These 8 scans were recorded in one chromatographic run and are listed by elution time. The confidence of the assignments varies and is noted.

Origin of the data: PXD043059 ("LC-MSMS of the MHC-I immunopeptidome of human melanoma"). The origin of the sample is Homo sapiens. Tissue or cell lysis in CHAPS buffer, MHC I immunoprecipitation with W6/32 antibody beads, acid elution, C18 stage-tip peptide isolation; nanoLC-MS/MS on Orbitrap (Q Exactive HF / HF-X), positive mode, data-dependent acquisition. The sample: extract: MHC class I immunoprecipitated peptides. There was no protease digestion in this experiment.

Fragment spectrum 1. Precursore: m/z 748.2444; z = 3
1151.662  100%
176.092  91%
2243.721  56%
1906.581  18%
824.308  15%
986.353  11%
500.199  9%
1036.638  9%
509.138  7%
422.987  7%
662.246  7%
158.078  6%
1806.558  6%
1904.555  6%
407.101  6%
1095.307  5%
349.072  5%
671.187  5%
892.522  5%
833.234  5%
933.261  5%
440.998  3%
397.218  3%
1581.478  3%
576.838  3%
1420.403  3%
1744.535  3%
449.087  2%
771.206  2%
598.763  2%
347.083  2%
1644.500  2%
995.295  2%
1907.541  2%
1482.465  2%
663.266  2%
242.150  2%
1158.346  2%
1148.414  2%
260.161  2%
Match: none found

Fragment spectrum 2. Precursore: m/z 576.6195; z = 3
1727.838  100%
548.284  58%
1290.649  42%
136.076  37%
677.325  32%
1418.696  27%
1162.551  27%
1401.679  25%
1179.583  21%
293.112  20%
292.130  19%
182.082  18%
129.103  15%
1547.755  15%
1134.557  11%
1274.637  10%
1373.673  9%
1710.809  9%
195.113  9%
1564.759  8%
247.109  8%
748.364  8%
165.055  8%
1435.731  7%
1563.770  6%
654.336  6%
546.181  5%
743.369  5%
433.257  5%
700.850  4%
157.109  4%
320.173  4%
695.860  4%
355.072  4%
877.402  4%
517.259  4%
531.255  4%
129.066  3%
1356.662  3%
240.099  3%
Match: no reliable match

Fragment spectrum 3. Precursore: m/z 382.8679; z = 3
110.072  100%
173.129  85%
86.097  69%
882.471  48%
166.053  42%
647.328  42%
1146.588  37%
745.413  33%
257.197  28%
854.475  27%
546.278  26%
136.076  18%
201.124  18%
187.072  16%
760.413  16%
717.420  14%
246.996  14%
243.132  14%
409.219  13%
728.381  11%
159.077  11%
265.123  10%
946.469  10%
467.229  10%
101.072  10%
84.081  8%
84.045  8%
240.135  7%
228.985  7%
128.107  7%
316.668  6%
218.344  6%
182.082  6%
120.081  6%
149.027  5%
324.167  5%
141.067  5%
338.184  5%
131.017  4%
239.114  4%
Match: TVGEITHARY, 0.98
Elemental formula: C50H79N15O16 | Theoretical neutral mass: 1145.5829 Da | Source protein: Metaxin-2 (MTX2, O75431) | Species: Homo sapiens
Annotation: 84.045 immonium E-H2O | 86.097 immonium L/I | 110.072 immonium H | 136.076 immonium Y | 159.077 int. GE-CO | 173.129 a2+ | 182.082 y1+ | 187.072 int. GE | 201.124 b2+ | 239.114 int. TH | 240.135 b3-H2O+ | 243.132 int. EI | 324.167 y5++ | 338.184 y2+ | 409.219 y3+ | 546.278 y4+ | 647.328 y5+ | 760.413 y6+ | 946.469 y8+ | 1146.588 precursor+

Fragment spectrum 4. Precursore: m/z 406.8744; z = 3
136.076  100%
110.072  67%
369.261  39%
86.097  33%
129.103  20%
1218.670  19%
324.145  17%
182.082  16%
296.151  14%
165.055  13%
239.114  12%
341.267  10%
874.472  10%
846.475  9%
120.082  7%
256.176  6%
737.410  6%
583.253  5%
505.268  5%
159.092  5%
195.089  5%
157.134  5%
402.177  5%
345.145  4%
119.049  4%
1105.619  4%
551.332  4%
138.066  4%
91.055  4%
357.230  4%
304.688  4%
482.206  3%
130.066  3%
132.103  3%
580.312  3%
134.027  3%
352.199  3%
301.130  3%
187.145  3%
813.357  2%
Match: HWKAITHYY, 0.98
Elemental formula: C60H79N15O13 | Theoretical neutral mass: 1217.5982 Da | Source protein: FHF complex subunit HOOK interacting protein 2A (FHIP2A, Q5W0V3) | Species: Homo sapiens
Annotation: 86.097 immonium L/I | 110.072 immonium H | 136.076 immonium Y | 159.092 immonium W | 182.082 y1+ | 239.114 int. TH | 296.151 a2+ | 301.130 int. HY | 324.145 b2+ | 345.145 y2+ | 352.199 int. ITH | 402.177 int. THY | 482.206 y3+ | 505.268 b4-H2O+ | 583.253 y4+ | 737.410 b6+ | 846.475 a7+ | 874.472 b7+

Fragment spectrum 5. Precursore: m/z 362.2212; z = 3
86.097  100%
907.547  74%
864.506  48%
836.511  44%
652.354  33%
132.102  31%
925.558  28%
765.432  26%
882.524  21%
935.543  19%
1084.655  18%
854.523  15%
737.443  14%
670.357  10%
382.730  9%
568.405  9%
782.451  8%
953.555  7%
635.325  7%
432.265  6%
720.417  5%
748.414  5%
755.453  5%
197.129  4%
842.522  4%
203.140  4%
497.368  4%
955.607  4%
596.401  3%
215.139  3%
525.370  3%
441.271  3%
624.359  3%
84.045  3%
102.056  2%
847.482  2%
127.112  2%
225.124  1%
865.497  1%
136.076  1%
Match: ELDRRIVAL, 0.90
Elemental formula: C47H85N15O14 | Theoretical neutral mass: 1083.6400 Da | Source protein: Coiled-coil domain-containing protein 9B (CCDC9B, Q6ZUT6) | Species: Homo sapiens
Annotation: 84.045 immonium E-H2O | 86.097 immonium L/I | 102.056 a1+ | 132.102 y1+ | 203.140 y2+ | 215.139 a2+ | 225.124 b2-H2O+ | 652.354 b5-H2O+ | 765.432 b6-H2O+ | 842.522 y7+ | 854.523 a7+ | 864.506 b7-H2O+ | 865.497 b7-NH3+ | 882.524 b7+ | 925.558 a8+ | 935.543 b8-H2O+ | 953.555 b8+ | 955.607 y8+ | 1084.655 precursor+

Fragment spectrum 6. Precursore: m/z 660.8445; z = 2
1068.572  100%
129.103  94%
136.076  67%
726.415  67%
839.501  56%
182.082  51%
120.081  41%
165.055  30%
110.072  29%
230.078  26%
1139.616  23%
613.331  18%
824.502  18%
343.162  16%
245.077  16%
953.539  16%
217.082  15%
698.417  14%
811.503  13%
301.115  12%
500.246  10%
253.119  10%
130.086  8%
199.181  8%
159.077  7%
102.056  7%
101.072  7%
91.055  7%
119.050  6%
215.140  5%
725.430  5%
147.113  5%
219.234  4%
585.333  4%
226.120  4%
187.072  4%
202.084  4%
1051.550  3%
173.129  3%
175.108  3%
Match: DEVRILINDAY, 0.99
Elemental formula: C58H93N15O20 | Theoretical neutral mass: 1319.6721 Da | Source protein: Mitochondrial inner membrane m-AAA protease component AFG3L2 (AFG3L2, Q9Y4W6) | Species: Homo sapiens
Annotation: 102.056 immonium E | 136.076 immonium Y | 159.077 int. DA-CO | 182.082 y1+ | 187.072 int. DA | 202.084 int. ND-CO | 217.082 a2+ | 230.078 int. ND | 245.077 b2+ | 253.119 y2+ | 301.115 int. NDA | 343.162 int. IND | 500.246 b4+ | 585.333 a5+ | 613.331 b5+ | 698.417 a6+ | 726.415 b6+ | 811.503 a7+ | 839.501 b7+ | 953.539 b8+ | 1051.550 b9-NH3+ | 1068.572 b9+ | 1139.616 b10+

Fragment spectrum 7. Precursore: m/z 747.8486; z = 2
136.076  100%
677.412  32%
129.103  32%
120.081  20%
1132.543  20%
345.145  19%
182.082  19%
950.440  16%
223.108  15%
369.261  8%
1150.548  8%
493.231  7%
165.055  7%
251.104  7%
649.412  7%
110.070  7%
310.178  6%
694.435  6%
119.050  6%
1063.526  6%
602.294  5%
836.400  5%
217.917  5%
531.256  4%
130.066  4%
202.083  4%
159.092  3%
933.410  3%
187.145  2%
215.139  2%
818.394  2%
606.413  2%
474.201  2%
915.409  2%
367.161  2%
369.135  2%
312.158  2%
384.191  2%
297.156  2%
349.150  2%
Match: KSWEAFSNLSYY, 0.99
Elemental formula: C71H95N15O21 | Theoretical neutral mass: 1493.6827 Da | Source protein: Prostaglandin G/H synthase 2 (PTGS2, P35354) | Species: Homo sapiens
Annotation: 120.081 immonium F | 136.076 immonium Y | 159.092 immonium W | 182.082 y1+ | 202.083 int. SN | 223.108 int. SY-CO | 251.104 int. SY | 345.145 y2+ | 349.150 int. FSN | 474.201 int. SWEA | 531.256 b4+ | 602.294 b5+ | 836.400 b7+ | 933.410 b8-NH3+ | 950.440 b8+ | 1063.526 b9+ | 1132.543 b10-H2O+ | 1150.548 b10+

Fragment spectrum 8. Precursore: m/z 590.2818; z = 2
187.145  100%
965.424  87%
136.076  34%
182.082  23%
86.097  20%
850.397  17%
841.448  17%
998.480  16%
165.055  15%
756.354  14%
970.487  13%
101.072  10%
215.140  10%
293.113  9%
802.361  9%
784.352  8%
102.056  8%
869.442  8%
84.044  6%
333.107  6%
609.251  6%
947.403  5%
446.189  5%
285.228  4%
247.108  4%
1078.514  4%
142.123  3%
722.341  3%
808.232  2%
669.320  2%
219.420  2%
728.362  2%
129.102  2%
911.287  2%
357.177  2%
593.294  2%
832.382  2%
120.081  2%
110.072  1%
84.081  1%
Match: no reliable match